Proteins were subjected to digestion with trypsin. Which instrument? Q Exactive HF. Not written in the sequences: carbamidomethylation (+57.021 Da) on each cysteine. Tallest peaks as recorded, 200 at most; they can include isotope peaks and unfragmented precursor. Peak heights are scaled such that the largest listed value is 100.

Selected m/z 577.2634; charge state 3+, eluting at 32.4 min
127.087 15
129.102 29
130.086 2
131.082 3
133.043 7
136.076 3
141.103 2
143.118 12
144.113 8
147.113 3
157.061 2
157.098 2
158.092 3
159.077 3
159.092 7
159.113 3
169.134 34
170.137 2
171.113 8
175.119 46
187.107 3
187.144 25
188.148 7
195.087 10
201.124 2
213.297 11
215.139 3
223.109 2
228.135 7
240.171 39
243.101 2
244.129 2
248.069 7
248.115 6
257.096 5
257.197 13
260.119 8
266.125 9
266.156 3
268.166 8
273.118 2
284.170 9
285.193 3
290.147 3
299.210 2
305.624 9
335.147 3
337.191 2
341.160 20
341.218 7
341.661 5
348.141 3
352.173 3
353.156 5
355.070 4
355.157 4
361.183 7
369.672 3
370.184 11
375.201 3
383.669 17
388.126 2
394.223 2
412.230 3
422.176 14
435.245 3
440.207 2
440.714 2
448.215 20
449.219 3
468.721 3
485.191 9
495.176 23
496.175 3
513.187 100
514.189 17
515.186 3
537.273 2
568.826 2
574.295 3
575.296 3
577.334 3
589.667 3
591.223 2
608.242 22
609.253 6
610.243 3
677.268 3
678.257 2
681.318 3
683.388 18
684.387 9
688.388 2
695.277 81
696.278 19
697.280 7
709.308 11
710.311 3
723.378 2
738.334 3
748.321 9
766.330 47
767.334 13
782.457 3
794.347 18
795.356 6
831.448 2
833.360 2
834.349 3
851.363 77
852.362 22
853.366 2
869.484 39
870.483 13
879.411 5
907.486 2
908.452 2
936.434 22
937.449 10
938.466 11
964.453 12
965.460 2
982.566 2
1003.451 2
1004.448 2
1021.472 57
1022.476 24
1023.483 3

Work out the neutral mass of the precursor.
Taking the proton mass 1.00728 off the m/z and then multiplying by 3 gives 1728.768 Da.

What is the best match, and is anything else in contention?
HGASCPVGLGVSCSADR, 99%

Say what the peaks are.
VG-CO internal 129.10; AS-CO internal 131.08; Imm-C(cam) 133.04; GL-CO internal 143.12; VG internal 157.10; y1-NH3 158.09; AS internal 159.08; VS-CO internal 159.11; GL internal 171.11; y1 175.12; VS internal 187.11; b2 195.09; GLG internal 228.14; GVS internal 244.13; SC internal 248.07; b3-H2O 248.12; b5^2 257.10; b3 266.13; y2-NH3 273.12; y2 290.15; b6^2 305.62; b4-H2O 335.15; y6^2 348.14; b4 353.16; b7^2 355.16; y3 361.18; b8^2 383.67; b9^2 440.21; y4 448.22; y4 M+1 449.22; b10^2 468.72; a5 485.19; b5-H2O 495.18; b5-H2O M+1 496.18; b5 513.19; b5 M+1 514.19; y5-NH3 591.22; y5 608.24; b6 610.24; y6-H2O 677.27; y6-NH3 678.26; y6 695.28; y6 M+1 696.28; y6 M+2 697.28; b7 709.31; b7 M+1 710.31; a8 738.33; b8-H2O 748.32; b8 766.33; b8 M+1 767.33; y7 794.35; y7 M+1 795.36; y8-H2O 833.36; y8-NH3 834.35; y8 851.36; y8 M+1 852.36; y8 M+2 853.37; b9 879.41; b10 936.43; y9 964.45; y9 M+1 965.46; y10-H2O 1003.45; y10-NH3 1004.45; y10 1021.47; y10 M+1 1022.48; y10 M+2 1023.48

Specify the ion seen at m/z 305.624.
m/z 305.624 is due to b6^2, that is, the first 6 residues (HGASCP), charge 2+.

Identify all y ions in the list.
y1, y2, y3, y4, y5, y6, y7, y8, y9 and y10.

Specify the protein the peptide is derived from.
fumarate hydratase (DPMN_075402, A0A9D4BMM3), residues 336 to 352 (other genes whose proteins hold it: 1).